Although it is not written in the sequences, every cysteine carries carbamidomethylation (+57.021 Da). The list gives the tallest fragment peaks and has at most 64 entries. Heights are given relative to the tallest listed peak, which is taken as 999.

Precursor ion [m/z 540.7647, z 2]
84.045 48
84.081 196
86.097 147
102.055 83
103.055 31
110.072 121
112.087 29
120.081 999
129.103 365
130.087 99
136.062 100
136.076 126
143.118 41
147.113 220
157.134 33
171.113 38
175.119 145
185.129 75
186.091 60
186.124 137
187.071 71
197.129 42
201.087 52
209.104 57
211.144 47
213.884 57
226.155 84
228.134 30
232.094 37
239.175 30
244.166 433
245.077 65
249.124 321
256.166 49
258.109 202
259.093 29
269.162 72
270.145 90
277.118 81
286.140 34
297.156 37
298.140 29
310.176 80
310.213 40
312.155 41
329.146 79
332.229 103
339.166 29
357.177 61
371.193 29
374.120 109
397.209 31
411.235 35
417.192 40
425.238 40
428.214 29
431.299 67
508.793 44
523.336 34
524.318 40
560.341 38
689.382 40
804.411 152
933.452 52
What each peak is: 147.113 y1 +K, 332.229 y3 +GK, 431.299 y4 +V, 560.341 y5 +E, 689.382 y6 +E, 804.411 y7 +D, 933.452 y8 +E, 277.118 b2 +FE, 129.103 y1-H2O, 130.087 y1-NH3, 249.124 a2, 286.140 int(EVG), 374.120 int(EDE), 84.045 immonium E-H2O, 84.081 immonium K-NH3, 102.055 immonium E, 120.081 immonium F
Top candidate: FEDEEVGKK
Estimated confidence: 0.99
Close rivals: none close
Elemental formula: C47H73N11O18; Theoretical neutral mass: 1079.5135 Da; Precursor mass error: +1.2 ppm; Backbone bonds with an ion: 7 of 8; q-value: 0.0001; Residues whose order the peaks leave open: G7-K8

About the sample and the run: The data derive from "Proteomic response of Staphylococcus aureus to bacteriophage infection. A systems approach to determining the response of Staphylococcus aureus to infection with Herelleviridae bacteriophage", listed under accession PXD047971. Taxon: Staphylococcus aureus. The sample: strain: SA191REV (sequence type 239); material: cells; medium: LB. Enzyme: trypsin. Instrument used: Q Exactive HF.